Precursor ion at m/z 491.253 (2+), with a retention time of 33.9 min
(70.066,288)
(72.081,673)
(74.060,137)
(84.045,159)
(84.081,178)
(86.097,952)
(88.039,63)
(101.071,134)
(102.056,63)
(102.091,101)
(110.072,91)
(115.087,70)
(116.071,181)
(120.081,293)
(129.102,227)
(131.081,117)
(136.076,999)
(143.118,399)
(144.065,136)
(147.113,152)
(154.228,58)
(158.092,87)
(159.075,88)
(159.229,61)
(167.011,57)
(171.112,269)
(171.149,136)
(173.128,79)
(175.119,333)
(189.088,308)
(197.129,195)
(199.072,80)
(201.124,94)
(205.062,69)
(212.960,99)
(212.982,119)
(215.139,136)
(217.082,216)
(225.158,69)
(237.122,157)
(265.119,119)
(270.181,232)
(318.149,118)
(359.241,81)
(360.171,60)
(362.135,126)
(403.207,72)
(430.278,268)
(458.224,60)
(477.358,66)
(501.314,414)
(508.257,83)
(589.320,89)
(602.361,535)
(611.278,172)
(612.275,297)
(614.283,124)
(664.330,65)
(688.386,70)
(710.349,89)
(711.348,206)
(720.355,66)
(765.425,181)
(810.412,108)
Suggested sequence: DTYTAALAR
ID confidence: 99%
Modifications: none
Elemental formula: C42H68N12O15
Backbone bonds with an ion: 6 of 8
Source protein: Transporter (E1BHC0)
Protein positions: 344-352
Organism: Bos taurus
Precursor neutral mass: 980.491 Da
Peak annotations: 74.060 [immonium T]; 86.097 [immonium L/I]; 88.039 [a1]; 136.076 [immonium Y]; 158.092 [y1-NH3]; 175.119 [y1]; 189.088 [a2]; 199.072 [b2-H2O]; 217.082 [b2]; 359.241 [y3]; 362.135 [b3-H2O]; 430.278 [y4]; 501.314 [y5]; 602.361 [y6]; 765.425 [y7]

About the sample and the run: Sample from Bos taurus. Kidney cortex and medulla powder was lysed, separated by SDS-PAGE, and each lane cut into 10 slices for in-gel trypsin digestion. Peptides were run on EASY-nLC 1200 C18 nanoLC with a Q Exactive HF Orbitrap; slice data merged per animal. Sample details: strain: German Holstein; material: kidney cortex and medulla; medium: total mixed ration, 15% crude protein. The protein sample was treated with trypsin for digestion. Source instrument: Q Exactive HF.